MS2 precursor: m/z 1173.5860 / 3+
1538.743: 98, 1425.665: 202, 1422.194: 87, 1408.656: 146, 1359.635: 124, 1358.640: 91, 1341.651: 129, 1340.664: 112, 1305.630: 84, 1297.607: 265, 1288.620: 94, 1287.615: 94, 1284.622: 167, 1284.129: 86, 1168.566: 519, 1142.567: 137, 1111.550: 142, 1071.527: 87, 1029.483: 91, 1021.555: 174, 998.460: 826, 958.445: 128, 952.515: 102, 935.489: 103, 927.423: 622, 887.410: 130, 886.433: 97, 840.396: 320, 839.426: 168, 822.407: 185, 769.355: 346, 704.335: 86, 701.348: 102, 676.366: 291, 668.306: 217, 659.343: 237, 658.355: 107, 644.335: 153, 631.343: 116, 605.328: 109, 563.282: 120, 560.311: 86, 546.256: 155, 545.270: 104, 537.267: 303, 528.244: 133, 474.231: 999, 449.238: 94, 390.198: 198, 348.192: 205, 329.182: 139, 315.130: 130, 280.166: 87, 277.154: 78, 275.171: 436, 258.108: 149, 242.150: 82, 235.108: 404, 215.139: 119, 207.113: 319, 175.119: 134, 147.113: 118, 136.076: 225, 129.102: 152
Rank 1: AYLTNLYIAADSEKVQEAIQEGIASATMFDGAK [0.99]
Modifications: none | Error: +2.1 ppm | Protein: Cytosolic 5'-nucleotidase 1B (NT5C1B, Q96P26) | Species: Homo sapiens | Precursor neutral mass: 3517.736 Da | Residues whose order the peaks leave open: A1-Y2, A9-A18, I19-Q20, G31-A32
What each peak is:
1538.743: 98 "y15", 1425.665: 202 "none", 1422.194: 87 "y27 2+", 1408.656: 146 "b13-NH3", 1359.635: 124 "none", 1358.640: 91 "none", 1341.651: 129 "none", 1340.664: 112 "y26 2+", 1305.630: 84 "none", 1297.607: 265 "y13", 1288.620: 94 "none", 1287.615: 94 "none", 1284.622: 167 "y25 2+ 13C", 1284.129: 86 "y25 2+", 1168.566: 519 "y12", 1142.567: 137 "none", 1111.550: 142 "y11", 1071.527: 87 "none", 1029.483: 91 "none", 1021.555: 174 "none", 998.460: 826 "y10", 958.445: 128 "none", 952.515: 102 "b8", 935.489: 103 "b8-NH3", 927.423: 622 "y9", 887.410: 130 "none", 886.433: 97 "none", 840.396: 320 "y8", 839.426: 168 "b7", 822.407: 185 "b7-NH3", 769.355: 346 "y7", 704.335: 86 "y14-H2O 2+", 701.348: 102 "none", 676.366: 291 "b6", 668.306: 217 "y6", 659.343: 237 "b6-NH3", 658.355: 107 "b6-H2O", 644.335: 153 "none", 631.343: 116 "none", 605.328: 109 "none", 563.282: 120 "b5", 560.311: 86 "none", 546.256: 155 "b5-NH3", 545.270: 104 "b5-H2O", 537.267: 303 "y5", 528.244: 133 "none", 474.231: 999 "none", 449.238: 94 "b4", 390.198: 198 "y4", 348.192: 205 "b3", 329.182: 139 "internal-LTN", 315.130: 130 "internal-QEG", 280.166: 87 "none", 277.154: 78 "internal-YL", 275.171: 436 "y3", 258.108: 149 "internal-QE", 242.150: 82 "internal-IQ", 235.108: 404 "b2", 215.139: 119 "internal-LT", 207.113: 319 "a2", 175.119: 134 "none", 147.113: 118 "y1", 136.076: 225 "immonium Y", 129.102: 152 "y1-H2O"
Likely co-fragmented peptide: VPIPITNGLDPLSLLTDDADVATWNNQGLPSDR, charge 3, m/z 1173.26; its peaks: y1 175.119, y4 474.231, y6 644.335, y8 886.433, y11 1287.615, y12 1358.640

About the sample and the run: The sample was obtained from Homo sapiens. Proteolysis was carried out with trypsin. Peptide fragmentation: HCD.